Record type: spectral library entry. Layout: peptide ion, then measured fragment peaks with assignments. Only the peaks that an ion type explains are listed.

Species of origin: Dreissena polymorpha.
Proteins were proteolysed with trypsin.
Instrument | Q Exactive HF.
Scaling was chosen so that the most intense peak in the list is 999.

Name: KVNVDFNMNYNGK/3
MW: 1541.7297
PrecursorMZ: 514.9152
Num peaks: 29
120.081 992 imm F
129.102 999 y1-H2O
130.086 205 y1-NH3
136.076 438 imm Y
147.113 315 y1
186.124 162 y2-H2O
187.107 256 y2-NH3
204.134 292 y2
214.119 228 internal VN
246.091 59 internal NM
250.118 54 internal NY-CO
262.118 54 internal FN
278.114 62 internal NY
301.151 207 y3-NH3
318.176 290 y3
325.186 53 b3-NH3
329.145 56 internal NVD
342.215 110 b3
413.288 47 a4
441.281 143 b4
464.214 57 y4-NH3
481.242 280 y4
556.309 490 b5
578.258 159 y5-NH3
595.285 338 y5
703.377 122 b6
726.325 127 y6
800.393 96 b7-NH3
817.420 105 b7
Estimated probability: 99%

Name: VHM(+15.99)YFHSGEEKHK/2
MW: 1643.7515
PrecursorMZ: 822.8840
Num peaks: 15
129.102 127 y1-H2O
209.140 242 a2
237.135 999 b2
266.159 219 y2-H2O
284.172 435 y2
320.172 388 b3-CH4SO
384.171 236 b3
790.888 170 precursor-CH4SO 2+
791.386 199 precursor-CH4SO 2+ isotope
814.402 175 y7
951.463 138 y8
1098.528 129 y9
1261.588 250 y10
1297.594 134 b11-CH4SO
1344.623 247 y11-CH4SO
Estimated probability: 99%

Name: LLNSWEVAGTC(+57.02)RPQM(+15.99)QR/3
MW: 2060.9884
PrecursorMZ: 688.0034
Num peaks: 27
159.091 314 imm W
175.119 508 y1
199.180 887 a2
227.175 419 b2
228.134 57 internal VAG
315.167 48 internal LNS
341.218 61 b3
370.150 112 internal NSW-H2O
388.160 400 internal NSW
543.266 121 y9-CH4SO 2+
575.269 121 y9 2+
578.782 287 y10-CH4SO 2+
610.781 290 y10 2+
628.320 391 y11-CH4SO 2+
660.321 298 y11 2+
675.326 54 y5
692.841 642 y12-CH4SO 2+
724.842 454 y12 2+
785.882 375 y13-CH4SO 2+
817.879 277 y13 2+
829.395 524 y14-CH4SO 2+
861.395 229 y14 2+
861.892 308 y14 2+ isotope
886.420 999 y15-CH4SO 2+
909.907 66 y15-NH3 2+
918.420 362 y15 2+
1203.524 50 y10-NH3
Estimated probability: 99%

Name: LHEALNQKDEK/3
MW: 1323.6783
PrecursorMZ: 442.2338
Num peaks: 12
110.071 762 imm H
129.102 999 y1-H2O
130.086 166 y1-NH3
223.155 173 a2
251.150 678 b2
258.145 536 y2-H2O
267.109 178 internal HE
276.156 177 y2
380.191 218 b3
451.227 179 b4
564.313 136 b5
630.309 175 y5-NH3
Estimated probability: 99%